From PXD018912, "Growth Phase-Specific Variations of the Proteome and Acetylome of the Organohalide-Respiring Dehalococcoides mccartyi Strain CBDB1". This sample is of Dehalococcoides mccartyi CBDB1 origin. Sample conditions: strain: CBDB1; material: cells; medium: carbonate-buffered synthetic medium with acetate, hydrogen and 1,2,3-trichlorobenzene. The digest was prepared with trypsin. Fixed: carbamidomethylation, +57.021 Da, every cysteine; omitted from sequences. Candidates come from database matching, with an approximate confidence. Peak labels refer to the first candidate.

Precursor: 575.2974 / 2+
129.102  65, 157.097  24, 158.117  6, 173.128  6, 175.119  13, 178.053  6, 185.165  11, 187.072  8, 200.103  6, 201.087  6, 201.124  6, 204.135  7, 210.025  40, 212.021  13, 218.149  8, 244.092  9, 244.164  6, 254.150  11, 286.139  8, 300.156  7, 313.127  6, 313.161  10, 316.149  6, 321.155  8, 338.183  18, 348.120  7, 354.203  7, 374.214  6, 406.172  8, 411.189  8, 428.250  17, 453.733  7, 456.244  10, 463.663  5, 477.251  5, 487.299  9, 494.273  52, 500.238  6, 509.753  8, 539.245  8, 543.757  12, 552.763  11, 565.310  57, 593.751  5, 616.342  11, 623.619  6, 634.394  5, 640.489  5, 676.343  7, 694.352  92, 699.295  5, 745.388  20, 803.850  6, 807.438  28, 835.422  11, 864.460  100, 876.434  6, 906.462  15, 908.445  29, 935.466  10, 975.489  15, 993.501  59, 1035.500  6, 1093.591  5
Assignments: y1 (175.119); y2 (338.183); y4 (494.273); y5 (565.310); y6 (694.352); y7 (807.438); y8 (864.460); y9 (993.501); b2 (157.097); b3 (286.139); b5 (456.244); y2-NH3 (321.155); y4-NH3 (477.251); y6-H2O (676.343); a2 (129.102); a5 (428.250); int EG (187.072); int EA (201.087); int EGL (300.156)
Leading candidate: GVEGLEAGVYR (near certain)
Calculated mass: 1148.5826 Da; Intensity explained: 58%; Protein: Probable nitroreductase family protein (cbdbA802, A0A916NYL4); Residues: 80-90; Species: Dehalococcoides mccartyi; Measured neutral mass: 1148.580 Da